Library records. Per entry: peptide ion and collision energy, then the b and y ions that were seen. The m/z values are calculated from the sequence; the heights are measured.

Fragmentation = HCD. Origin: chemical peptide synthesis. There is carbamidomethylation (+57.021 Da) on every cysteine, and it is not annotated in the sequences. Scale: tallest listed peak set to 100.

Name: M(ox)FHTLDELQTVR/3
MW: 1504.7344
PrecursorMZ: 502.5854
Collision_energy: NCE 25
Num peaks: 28
175.119 9 y1
188.121 1 y3 2+
252.150 6 y4 2+
267.112 1 b4 2+
274.187 8 y2
308.692 8 y5 2+
323.655 1 b5 2+
375.235 59 y3
381.168 9 b6 2+
430.727 1 y7 2+
432.170 2 b3
445.689 20 b7 2+
487.269 2 y8 2+
502.231 6 b8 2+
503.294 100 y4
533.218 5 b4
566.261 1 b9 2+
606.323 1 y10 2+
616.378 15 y5
616.784 1 b10 2+
646.302 7 b5
679.857 1 y11 2+
745.420 5 y6
761.329 15 b6
860.447 4 y7
890.371 80 b7
1003.455 12 b8
1131.514 1 b9

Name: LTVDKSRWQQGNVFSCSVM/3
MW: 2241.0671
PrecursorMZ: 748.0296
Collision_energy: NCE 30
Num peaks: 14
150.058 54 y1
215.139 13 b2
249.127 20 y2
429.234 7 b4
621.833 4 b10 2+
707.365 45 b12 2+
756.900 100 b13 2+
800.462 2 b7
830.434 39 b14 2+
873.950 14 b15 2+
953.965 4 b16 2+
997.481 12 b17 2+
1047.015 4 b18 2+
1114.600 3 b9

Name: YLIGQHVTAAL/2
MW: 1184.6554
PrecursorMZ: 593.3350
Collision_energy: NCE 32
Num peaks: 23
132.102 53 y1
203.139 40 y2
274.176 3 y3
277.155 100 b2
356.692 2 b6 2+
375.224 2 y4
390.239 4 b3
455.261 2 y9 2+
456.751 5 b8 2+
474.292 1 y5
492.269 2 b9 2+
527.788 1 b10 2+
575.319 2 b5
611.351 13 y6
712.378 15 b6
739.410 2 y7
796.431 32 y8
811.446 18 b7
909.515 55 y9
912.494 15 b8
983.531 26 b9
1022.599 8 y10
1054.568 23 b10

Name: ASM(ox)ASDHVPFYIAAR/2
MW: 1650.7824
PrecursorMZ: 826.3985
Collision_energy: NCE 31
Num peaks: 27
159.076 1 b2
175.119 8 y1
246.156 2 y2
306.112 5 b3
317.193 6 y3
377.149 3 b4
430.277 3 y4
464.181 1 b5
537.298 1 y9 2+
579.208 2 b6
594.812 1 y10 2+
638.328 3 y11 2+
673.846 4 y12 2+
716.267 14 b7
740.409 2 y6
747.364 4 y13 2+
790.880 4 y14 2+
815.335 13 b8
837.462 100 y7
936.530 16 y8
1059.456 1 b10
1073.589 12 y9
1188.616 6 y10
1222.520 1 b11
1275.648 7 y11
1335.604 1 b12
1346.685 3 y12

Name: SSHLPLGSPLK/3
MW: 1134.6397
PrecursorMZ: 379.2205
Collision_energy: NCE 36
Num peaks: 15
147.113 100 y1
179.128 7 y3 2+
251.155 13 y5 2+
260.197 61 y2
261.637 3 b5 2+
312.130 88 b3
318.179 23 b6 2+
357.250 54 y3
425.214 40 b4
444.282 10 y4
495.274 1 b10 2+
501.303 28 y5
522.267 15 b5
614.387 5 y6
711.440 3 y7

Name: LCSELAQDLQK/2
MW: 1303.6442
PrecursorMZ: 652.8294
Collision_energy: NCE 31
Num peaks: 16
147.113 22 y1
274.122 58 b2
275.171 10 y2
361.154 9 b3
388.255 12 y3
490.197 15 b4
503.282 18 y4
596.287 14 y10 2+
631.341 60 y5
674.318 4 b6
702.378 61 y6
802.376 3 b7
815.462 35 y7
944.505 19 y8
1031.537 100 y9
1191.567 10 y10

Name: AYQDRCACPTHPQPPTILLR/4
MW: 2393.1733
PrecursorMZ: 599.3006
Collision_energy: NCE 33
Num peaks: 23
175.119 20 y1
235.108 18 b2
288.203 14 y2
356.739 3 y6 2+
363.166 4 b3
401.287 10 y3
405.266 47 y7 2+
514.371 9 y4
517.821 24 y9 2+
586.351 5 y10 2+
612.250 5 b10 2+
615.419 10 y5
639.670 9 y16 3+
678.012 30 y17 3+
685.401 15 y12 2+
712.472 19 y6
720.698 92 y18 3+
765.417 4 y13 2+
775.053 17 y19 3+
793.335 18 b13 2+
809.524 100 y7
865.362 4 b7
1034.636 63 y9

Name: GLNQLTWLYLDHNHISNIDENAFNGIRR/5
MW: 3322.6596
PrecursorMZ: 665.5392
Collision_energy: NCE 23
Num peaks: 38
171.113 100 b2
251.166 7 y4 2+
285.156 28 b3
381.722 1 y6 2+
397.867 1 y10 3+
413.214 24 b4
417.241 3 y7 2+
435.562 1 y11 3+
474.262 5 y8 2+
501.326 1 y4
502.587 1 y13 3+
526.298 17 b5
538.783 13 y9 2+
540.281 4 y14 3+
569.286 1 b14 3+
585.968 1 y15 3+
596.297 23 y10 2+
606.981 1 b15 3+
623.982 3 y16 3+
627.346 4 b6
635.992 1 b16 3+
652.839 4 y11 2+
669.668 11 y17 3+
708.011 19 y18 3+
709.860 11 y12 2+
745.705 27 y19 3+
753.376 36 y13 2+
784.896 44 b13 2+
800.060 64 y20 3+
809.918 5 y14 2+
813.425 4 b7
837.754 36 y21 3+
853.426 3 b14 2+
899.781 26 y22 3+
933.463 34 y23 3+
935.469 2 y16 2+
971.158 25 y24 3+
1061.512 1 y18 2+

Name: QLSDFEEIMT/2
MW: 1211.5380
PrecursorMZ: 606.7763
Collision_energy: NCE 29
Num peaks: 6
120.066 41 y1
242.150 6 b2
251.106 66 y2
720.320 27 b6
849.362 100 b7
962.447 29 b8

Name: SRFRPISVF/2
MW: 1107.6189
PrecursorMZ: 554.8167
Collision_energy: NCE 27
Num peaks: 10
166.086 83 y1
244.140 13 b2
265.155 21 y2
379.227 13 b6 2+
422.743 19 b7 2+
472.277 100 b8 2+
547.310 52 b4
562.324 25 y5
718.425 12 y6
865.493 47 y7